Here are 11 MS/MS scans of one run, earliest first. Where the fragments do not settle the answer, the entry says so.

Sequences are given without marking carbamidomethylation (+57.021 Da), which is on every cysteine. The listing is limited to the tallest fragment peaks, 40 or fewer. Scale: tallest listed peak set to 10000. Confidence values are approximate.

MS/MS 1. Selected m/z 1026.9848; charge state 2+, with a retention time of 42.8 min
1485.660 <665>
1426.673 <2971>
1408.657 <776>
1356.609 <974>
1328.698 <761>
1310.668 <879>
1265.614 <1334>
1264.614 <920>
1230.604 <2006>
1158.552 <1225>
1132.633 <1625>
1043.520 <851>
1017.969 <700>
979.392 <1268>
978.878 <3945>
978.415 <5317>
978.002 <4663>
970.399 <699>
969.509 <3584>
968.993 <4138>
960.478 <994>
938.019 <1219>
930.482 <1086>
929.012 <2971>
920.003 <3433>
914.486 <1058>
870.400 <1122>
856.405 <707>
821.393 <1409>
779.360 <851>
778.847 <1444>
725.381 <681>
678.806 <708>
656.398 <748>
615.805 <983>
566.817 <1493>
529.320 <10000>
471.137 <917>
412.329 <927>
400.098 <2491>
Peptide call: IISPGSST[Phospho]PSSTR[Label:13C(6)]S[Phospho]PPPGR[Label:13C(6)], possible, 45%; IISPGS[Phospho]STPSSTR[Label:13C(6)]S[Phospho]PPPGR[Label:13C(6)], unlikely, 5%
Positional isomers that this scan does not fully resolve.
Observed mass: 2051.955 Da
Peak labels for the leading candidate: y5 (529.320), parent-H3PO4++ (978.002), b14-H3PO4 (1426.673), y11 (1230.604), y11-H3PO4 (1132.633), y11-H3PO4++ (566.817), y16-H3PO4++ (821.393), y11++ (615.805), parent-H2O++ (1017.969), b8-H3PO4 (725.381)

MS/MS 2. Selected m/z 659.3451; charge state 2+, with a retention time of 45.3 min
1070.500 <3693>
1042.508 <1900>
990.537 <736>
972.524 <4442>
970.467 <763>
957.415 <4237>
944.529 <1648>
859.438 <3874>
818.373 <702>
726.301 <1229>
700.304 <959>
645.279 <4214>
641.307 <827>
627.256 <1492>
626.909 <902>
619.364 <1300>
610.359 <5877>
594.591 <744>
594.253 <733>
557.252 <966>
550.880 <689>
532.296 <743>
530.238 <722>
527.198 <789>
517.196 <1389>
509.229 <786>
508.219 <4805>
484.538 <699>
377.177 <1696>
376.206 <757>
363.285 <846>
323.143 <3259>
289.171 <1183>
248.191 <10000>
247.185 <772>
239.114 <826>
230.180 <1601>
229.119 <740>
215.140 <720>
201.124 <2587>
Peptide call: R[Label:13C(6)]GSS[Phospho]PGSLEIPK[Label:2H(4)], possible, 45%; R[Label:13C(6)]GS[Phospho]SPGSLEIPK[Label:2H(4)], unlikely, 30%; R[Label:13C(6)]GSSPGS[Phospho]LEIPK[Label:2H(4)], unlikely, 10%
Positional isomers that this scan does not fully resolve.
Observed mass: 1316.676 Da
Peak labels for the leading candidate: y2 (248.191), parent-H3PO4++ (610.359), b10-H3PO4 (972.524), b9 (957.415), b9-H3PO4 (859.438), b10 (1070.500), internal SL (201.124), a10 (1042.508), y2-H2O (230.180), b3-H2O (289.171), b4-H3PO4 (376.206)

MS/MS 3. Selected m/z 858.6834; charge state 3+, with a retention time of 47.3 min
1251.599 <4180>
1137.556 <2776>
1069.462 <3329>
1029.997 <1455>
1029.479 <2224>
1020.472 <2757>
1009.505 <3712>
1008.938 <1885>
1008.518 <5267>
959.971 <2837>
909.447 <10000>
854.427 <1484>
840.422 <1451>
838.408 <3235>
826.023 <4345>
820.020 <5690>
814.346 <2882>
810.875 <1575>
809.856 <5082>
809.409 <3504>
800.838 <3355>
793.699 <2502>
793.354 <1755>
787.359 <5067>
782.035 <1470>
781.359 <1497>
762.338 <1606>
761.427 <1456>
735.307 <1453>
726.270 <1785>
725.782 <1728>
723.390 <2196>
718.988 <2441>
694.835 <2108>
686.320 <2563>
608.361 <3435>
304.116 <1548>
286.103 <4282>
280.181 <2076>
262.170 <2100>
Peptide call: SSESS[Phospho]PNHS[Phospho]LHNEVADDSQLEK[Label:2H(4)], likely, 75%; SSES[Phospho]SPNHS[Phospho]LHNEVADDSQLEK[Label:2H(4)], unlikely, 10%; S[Phospho]SESSPNHS[Phospho]LHNEVADDSQLEK[Label:2H(4)], unlikely, 5%; SS[Phospho]ESSPNHS[Phospho]LHNEVADDSQLEK[Label:2H(4)], unlikely, 5%
Positional isomers that this scan does not fully resolve.
Observed mass: 2573.028 Da
Peak labels for the leading candidate: y8 (909.447), y9 (1008.518), parent-H3PO4+++ (826.023), b3-H2O (286.103), y11 (1251.599), y5 (608.361), y7 (838.408), y17-H3PO4++ (959.971), y10 (1137.556), y12-NH3++ (686.320), y6 (723.390), y12++ (694.835), y2-H2O (262.170), y2 (280.181), y17++ (1008.938), b3 (304.116), y15-H3PO4++ (854.427)

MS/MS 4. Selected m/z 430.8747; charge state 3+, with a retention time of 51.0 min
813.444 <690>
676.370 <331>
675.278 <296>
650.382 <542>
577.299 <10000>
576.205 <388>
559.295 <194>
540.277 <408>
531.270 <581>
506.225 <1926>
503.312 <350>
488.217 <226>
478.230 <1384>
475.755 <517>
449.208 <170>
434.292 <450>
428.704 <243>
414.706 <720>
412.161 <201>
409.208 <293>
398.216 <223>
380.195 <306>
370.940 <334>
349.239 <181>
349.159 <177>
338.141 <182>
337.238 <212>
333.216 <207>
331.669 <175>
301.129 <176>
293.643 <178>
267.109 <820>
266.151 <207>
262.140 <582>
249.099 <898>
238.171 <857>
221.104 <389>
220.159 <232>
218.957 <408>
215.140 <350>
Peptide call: IEHYFS[Phospho]PVSK[Label:2H(4)], confident, 99%
PTMs: phosphorylation on S6 and a SILAC label on K10; Bonds covered: 4 of 9; Observed mass: 1289.602 Da
Peak labels: b8-H3PO4++ (478.230), y2 (238.171), y7-H3PO4 (813.444), y6-H3PO4 (650.382), y8-H3PO4++ (475.755), y4 (434.292), y9-H3PO4++ (540.277), a2 (215.140), y5-H3PO4 (503.312), b3 (380.195), b7-H3PO4++ (428.704), y2-H2O (220.159), parent-H3PO4+++ (398.216), y3 (337.238)

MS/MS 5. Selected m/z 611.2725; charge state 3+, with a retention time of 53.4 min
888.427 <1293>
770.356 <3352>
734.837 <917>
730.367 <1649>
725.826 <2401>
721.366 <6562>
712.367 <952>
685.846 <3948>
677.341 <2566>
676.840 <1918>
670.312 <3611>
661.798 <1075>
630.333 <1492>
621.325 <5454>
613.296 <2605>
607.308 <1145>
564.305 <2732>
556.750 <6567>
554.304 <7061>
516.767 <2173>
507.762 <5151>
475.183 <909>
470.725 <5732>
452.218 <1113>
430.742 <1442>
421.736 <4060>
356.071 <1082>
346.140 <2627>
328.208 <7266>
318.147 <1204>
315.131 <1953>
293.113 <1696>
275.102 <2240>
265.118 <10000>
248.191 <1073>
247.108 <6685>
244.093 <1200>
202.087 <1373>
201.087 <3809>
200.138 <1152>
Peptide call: EYAENIGDGR[Label:13C(6)]S[Phospho]PEFR[Label:13C(6)], confident, 99%
PTMs: a heavy SILAC label on R10, phosphorylation on S11 and a heavy SILAC label on R15; Bonds covered: 8 of 14; Observed mass: 1830.796 Da
Peak labels: a2 (265.118), y2 (328.208), y4 (554.304), y9++ (556.750), y13-H3PO4++ (721.366), y7++ (470.725), y11-H3PO4++ (621.325), y9-H3PO4++ (507.762), y7-H3PO4++ (421.736), y12-H3PO4++ (685.846), internal AE (201.087), y11++ (670.312), y13++ (770.356), y10-H3PO4++ (564.305), b3-H2O (346.140), y10++ (613.296), y12-H2O++ (725.826), b2-H2O (275.102), internal AEN (315.131), b2 (293.113), internal EN (244.093), y11-NH3++ (661.798), y12++ (734.837), b4-H2O (475.183)

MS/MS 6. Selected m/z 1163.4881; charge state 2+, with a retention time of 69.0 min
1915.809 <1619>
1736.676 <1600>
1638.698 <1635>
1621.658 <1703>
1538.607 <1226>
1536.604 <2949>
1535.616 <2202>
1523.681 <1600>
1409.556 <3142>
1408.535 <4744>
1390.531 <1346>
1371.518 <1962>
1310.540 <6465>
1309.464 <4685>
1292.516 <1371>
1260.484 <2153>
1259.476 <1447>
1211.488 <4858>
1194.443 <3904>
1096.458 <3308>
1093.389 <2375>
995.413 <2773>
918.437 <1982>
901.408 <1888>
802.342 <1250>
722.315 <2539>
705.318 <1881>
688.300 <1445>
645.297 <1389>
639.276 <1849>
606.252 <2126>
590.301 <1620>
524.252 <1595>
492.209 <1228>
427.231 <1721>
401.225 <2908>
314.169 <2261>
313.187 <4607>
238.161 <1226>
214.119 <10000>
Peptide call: NVVNYDNVVDTGSET[Phospho]DEEDK[Label:2H(4)], likely, 75%; NVVNYDNVVDTGS[Phospho]ETDEEDK[Label:2H(4)], unlikely, 25%
Positional isomers that this scan does not fully resolve.
Observed mass: 2324.962 Da
Peak labels for the leading candidate: b2 (214.119), y11-H3PO4 (1211.488), y12 (1408.535), y11 (1309.464), b3 (313.187), y10 (1194.443), y10-H3PO4 (1096.458), y9-H3PO4 (995.413), y6-H3PO4 (722.315), y9 (1093.389), internal VVD (314.169), y11-H3PO4++ (606.252), b8 (918.437), b8-NH3 (901.408), b6 (705.318), y5 (639.276), b4 (427.231), y14 (1621.658), y15-H3PO4 (1638.698), b5 (590.301), y17-H3PO4 (1915.809), y14-H3PO4 (1523.681), y15 (1736.676), y4 (524.252), b6-NH3 (688.300), y12-H2O (1390.531), b7-NH3 (802.342), internal VNYD (492.209)

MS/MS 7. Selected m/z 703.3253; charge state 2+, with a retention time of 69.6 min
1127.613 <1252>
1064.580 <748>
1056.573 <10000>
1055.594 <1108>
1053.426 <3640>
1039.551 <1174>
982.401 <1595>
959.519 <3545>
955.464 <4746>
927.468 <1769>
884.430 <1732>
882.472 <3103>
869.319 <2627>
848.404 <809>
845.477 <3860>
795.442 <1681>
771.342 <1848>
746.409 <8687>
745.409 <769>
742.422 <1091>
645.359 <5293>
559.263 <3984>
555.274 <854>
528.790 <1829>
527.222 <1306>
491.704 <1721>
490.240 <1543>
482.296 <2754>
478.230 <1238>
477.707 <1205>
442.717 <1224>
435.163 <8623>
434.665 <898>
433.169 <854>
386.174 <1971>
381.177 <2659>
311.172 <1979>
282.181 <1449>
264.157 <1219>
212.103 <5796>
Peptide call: QDS[Phospho]LSSEVDTLK[Label:2H(4)], likely, 75%
Observed mass: 1404.636 Da
Peak labels: y8 (882.472), y7 (795.442), y10-H3PO4 (1064.580)

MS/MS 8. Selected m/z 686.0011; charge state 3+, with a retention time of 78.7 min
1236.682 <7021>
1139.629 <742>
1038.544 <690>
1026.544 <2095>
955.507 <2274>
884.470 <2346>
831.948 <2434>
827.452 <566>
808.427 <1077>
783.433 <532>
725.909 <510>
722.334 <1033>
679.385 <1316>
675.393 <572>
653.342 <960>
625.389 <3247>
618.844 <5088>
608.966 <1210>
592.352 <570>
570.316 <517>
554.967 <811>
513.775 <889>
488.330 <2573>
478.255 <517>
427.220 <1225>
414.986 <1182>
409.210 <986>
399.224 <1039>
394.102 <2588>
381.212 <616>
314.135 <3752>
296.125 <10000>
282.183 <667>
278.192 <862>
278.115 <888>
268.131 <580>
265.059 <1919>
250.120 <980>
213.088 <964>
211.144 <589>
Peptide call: S[Phospho]PEPDTLPLAAGSDHPLPR[Label:13C(6)], confident, 99%
PTMs: phosphorylation on S1 and a heavy SILAC label on R19; Bonds covered: 13 of 18; Observed mass: 2054.981 Da
Peak labels: b3-H3PO4 (296.125), y12 (1236.682), y12++ (618.844), internal PDT (314.135), y5 (625.389), b3 (394.102), y4 (488.330), y16++ (831.948), y8 (884.470), y9 (955.507), y10 (1026.544), b2 (265.059), internal PDTL (427.220), b7-H3PO4 (722.334), internal PD (213.088), parent-H3PO4+++ (653.342), y10++ (513.775), y2 (278.192), y16+++ (554.967), y11 (1139.629), internal PLA (282.183), internal LP (211.144), y13++ (675.393), y7 (827.452), y9++ (478.255), y11++ (570.316), y14++ (725.909)

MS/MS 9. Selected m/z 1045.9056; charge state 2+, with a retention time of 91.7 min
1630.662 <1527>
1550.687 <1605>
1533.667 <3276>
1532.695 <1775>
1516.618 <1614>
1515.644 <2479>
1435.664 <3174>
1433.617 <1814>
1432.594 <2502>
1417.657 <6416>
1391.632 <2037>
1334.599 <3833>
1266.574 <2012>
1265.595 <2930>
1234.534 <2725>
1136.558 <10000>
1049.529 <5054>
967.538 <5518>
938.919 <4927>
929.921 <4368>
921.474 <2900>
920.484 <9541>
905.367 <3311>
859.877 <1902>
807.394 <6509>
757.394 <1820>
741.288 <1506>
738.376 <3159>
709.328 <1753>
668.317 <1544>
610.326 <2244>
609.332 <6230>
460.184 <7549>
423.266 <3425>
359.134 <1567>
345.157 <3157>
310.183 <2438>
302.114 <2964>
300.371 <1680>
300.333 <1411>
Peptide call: TGWDTS[Phospho]ESELS[Phospho]EGELER[Label:13C(6)], probable, 95%; TGWDT[Phospho]SESELS[Phospho]EGELER[Label:13C(6)], unlikely, 5%
Positional isomers that this scan does not fully resolve.
PTMs: phosphorylation on S6, phosphorylation on S11 and a heavy SILAC label on R17; Bonds covered: 8 of 16; Observed mass: 2089.797 Da
Peak labels for the leading candidate: y10-H3PO4 (1136.558), y8-H3PO4 (920.484), b4 (460.184), y7-H3PO4 (807.394), y5 (609.332), y9-H3PO4 (1049.529), y3 (423.266), y7 (905.367), y6 (738.376), b3 (345.157), internal WD (302.114), y11-H3PO4 (1265.595), y10 (1234.534), y12-H3PO4 (1432.594), y2 (310.183), internal GWD (359.134)

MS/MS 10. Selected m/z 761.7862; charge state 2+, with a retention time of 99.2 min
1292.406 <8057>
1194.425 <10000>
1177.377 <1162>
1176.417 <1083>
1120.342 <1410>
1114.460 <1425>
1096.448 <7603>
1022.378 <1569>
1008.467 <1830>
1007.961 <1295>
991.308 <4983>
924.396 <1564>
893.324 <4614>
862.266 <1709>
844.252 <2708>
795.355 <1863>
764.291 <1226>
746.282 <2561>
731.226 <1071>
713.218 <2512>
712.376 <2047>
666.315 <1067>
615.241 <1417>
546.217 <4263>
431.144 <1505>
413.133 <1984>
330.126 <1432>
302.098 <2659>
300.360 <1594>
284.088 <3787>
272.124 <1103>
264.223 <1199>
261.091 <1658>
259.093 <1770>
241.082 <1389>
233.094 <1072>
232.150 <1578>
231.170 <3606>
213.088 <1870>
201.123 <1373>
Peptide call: R[Label:13C(6)]S[Phospho]S[Phospho]FSMEEGDVL, confident, 99%
PTMs: a heavy SILAC label on R1, phosphorylation on S2 and phosphorylation on S3; Bonds covered: 7 of 11; Observed mass: 1521.558 Da
Peak labels: b10-H3PO4 (1194.425), b10 (1292.406), b7 (991.308), b7-H3PO4 (893.324), b4-H3PO4 (546.217), internal EGD-H2O (284.088), y2 (231.170), b6-H2O (844.252), internal EGD (302.098), b5-H2O (713.218), internal EE (259.093), b6 (862.266), internal ME (261.091), b2-H3PO4 (232.150), b8-H3PO4 (1022.378), internal EEGD (431.144), b2 (330.126), b8 (1120.342), internal EE-H2O (241.082), b6-H3PO4 (764.291), b9 (1177.377), internal GDV (272.124), internal ME-CO (233.094), b5 (731.226)

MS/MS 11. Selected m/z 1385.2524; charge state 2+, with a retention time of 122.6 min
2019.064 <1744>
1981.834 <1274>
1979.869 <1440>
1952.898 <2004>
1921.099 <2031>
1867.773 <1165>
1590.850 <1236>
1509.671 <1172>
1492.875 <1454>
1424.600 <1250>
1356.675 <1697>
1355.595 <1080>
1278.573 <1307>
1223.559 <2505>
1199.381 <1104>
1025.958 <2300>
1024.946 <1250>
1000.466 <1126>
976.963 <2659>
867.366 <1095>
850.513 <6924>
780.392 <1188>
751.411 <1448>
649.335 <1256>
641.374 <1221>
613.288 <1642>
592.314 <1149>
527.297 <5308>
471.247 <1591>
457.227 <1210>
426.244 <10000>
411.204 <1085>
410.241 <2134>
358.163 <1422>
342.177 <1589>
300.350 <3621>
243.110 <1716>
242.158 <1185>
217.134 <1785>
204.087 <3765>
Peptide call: NQVPALQPIMSPGLLSPQLS[Phospho]PQLVR[Label:13C(6)], unlikely, 30%; NQVPALQPIMSPGLLS[Phospho]PQLSPQLVR[Label:13C(6)], unlikely, 10%
Positional isomers that this scan does not fully resolve.
Observed mass: 2768.490 Da
Peak labels for the leading candidate: y18-H3PO4 (1921.099), y18 (2019.064), b2 (243.110), b3 (342.177), y14-H3PO4 (1492.875), b7 (751.411), y14 (1590.850)

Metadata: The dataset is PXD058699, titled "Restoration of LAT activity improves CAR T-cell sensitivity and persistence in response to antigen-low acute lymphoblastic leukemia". Biological source: Homo sapiens. Recorded for this sample: strain: Jurkat (CD22BBz CAR clone) co-incubated with NALM6; material: cells; time: 15 min co-incubation; extract: phosphopeptides (TiO2 and Fe-NTA enrichment); fraction: high pH fraction 6. Enzymatic digestion was performed using trypsin. Data were collected with HCD fragmentation on Q Exactive HF-X.